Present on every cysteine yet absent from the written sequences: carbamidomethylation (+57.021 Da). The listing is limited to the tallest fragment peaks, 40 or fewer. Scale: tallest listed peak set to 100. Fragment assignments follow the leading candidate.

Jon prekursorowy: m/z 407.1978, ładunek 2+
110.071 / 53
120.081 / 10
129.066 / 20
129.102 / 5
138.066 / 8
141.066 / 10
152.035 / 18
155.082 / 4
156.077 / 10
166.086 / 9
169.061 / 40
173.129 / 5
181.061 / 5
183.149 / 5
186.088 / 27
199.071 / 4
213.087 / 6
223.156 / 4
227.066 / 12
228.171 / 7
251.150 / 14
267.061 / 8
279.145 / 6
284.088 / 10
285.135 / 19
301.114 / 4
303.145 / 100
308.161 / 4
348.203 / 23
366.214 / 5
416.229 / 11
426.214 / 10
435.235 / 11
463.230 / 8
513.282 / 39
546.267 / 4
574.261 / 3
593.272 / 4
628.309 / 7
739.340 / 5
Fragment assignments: {"110.071": "imm(H)", "120.081": "imm(F)", "166.086": "y1", "169.061": "b2-17", "186.088": "b2", "213.087": "internal DP", "223.156": "internal LH-28", "251.150": "internal LH", "284.088": "b3-17", "285.135": "y2-18", "301.114": "b3", "303.145": "y2", "348.203": "internal PLH", "416.229": "y3", "463.230": "internal DPLH", "513.282": "y4", "628.309": "y5", "739.340": "y6-17"}
Suggested sequence: GQDPLHF (secure, 99%)
Chemical formula: C37H52N10O11
Monoisotopic mass: 812.3817 Da
Error: -0.8 ppm
Explained intensity: 70%
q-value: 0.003
Protein: Ribosomal RNA processing protein 1 homolog (rrp-1, Q18674)
Taxon: Caenorhabditis elegans
Precursor neutral mass: 812.381 Da
Specificity: one end was not made by the enzyme
Stretches of unproven order: G1-Q2

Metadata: Sample origin: Caenorhabditis elegans. Sample conditions: strain: syp-4::ha(ie29); gfp::cosa-1(meIs8); genotype: HA-tagged SYP-4, GFP-tagged COSA-1; material: meiotic nuclei from germline; time: young adult (48 hours after L1); medium: peptone-enriched nematode growth medium with E. coli OP50; treatment: bait: anti-HA antibody (SYP-4::HA); extract: anti-HA immunoprecipitation, in-gel digestion. The protease here was chymotrypsin.